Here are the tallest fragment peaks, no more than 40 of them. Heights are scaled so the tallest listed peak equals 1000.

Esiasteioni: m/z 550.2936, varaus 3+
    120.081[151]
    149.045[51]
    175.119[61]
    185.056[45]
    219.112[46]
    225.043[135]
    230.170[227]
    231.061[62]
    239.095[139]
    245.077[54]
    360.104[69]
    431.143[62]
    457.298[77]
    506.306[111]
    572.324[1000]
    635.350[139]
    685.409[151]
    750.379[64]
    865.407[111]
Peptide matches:
* (tmt)-LNDLVDDEAFIR (confident)
PTMs: a TMT 6/10/11-plex tag on the N-terminus
Formula: C70[13C]4H118N17[15N]O24
Theoretical neutral mass: 1647.8671 Da
Mass error: -4.9 ppm
Matched intensity: 87%
Protein: Glycogen phosphorylase, liver form isoform X2 (pygl, A0AC58H0W7)
Measured neutral mass: 1647.859 Da
Residues the ladder does not order: L1-N2, A9-I11
Annotated peaks:
120.081: imm F
175.119: y1
219.112: internal-AF
230.170: cleaved tag
231.061: internal-DD
245.077: internal-DE
360.104: internal-DDE
431.143: internal-DDEA
457.298: b2
506.306: y4
572.324: b3
635.350: y5
685.409: b4
750.379: y6
865.407: y7

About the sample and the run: Sample organism: Danio rerio. Experimental condition: material: liver; time: 21 days exposure. The peptides come from proteins digested with trypsin. What were the spectra measured on? Q Exactive.